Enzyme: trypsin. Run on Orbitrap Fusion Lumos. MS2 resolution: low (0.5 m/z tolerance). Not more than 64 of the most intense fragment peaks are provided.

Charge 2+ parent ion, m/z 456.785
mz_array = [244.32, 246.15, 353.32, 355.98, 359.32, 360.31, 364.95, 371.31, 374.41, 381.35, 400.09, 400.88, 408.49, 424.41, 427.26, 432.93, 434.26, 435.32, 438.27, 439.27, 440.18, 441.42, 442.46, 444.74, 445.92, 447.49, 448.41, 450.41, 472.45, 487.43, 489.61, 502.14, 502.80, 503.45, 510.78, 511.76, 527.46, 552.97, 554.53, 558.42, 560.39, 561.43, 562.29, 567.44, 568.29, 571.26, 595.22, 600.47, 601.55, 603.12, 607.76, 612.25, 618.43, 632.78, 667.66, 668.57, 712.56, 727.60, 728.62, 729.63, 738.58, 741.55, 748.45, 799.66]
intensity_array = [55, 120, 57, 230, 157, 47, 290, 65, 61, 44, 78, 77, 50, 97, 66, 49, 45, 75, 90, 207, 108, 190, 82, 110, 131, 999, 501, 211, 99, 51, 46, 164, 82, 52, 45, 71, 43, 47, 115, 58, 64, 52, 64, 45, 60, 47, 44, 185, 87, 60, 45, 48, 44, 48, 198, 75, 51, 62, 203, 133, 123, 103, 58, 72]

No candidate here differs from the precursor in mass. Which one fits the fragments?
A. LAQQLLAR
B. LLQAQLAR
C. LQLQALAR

LAQQLLAR, candidate A. The b and y ion matches total 12 for A, 10 for B and 8 for C.

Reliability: high, 99%
Peak assignments: y2 246.15; y3 359.32; y4 472.45; y5 600.47; y6 728.62; y6^2 364.95; y7 799.66; b4 441.42; b5 554.53; b6 667.66; b7 738.58; b4-17 424.41; p-18^2 447.49; y3 isotope 360.31; y5 isotope 601.55; b6 isotope 668.57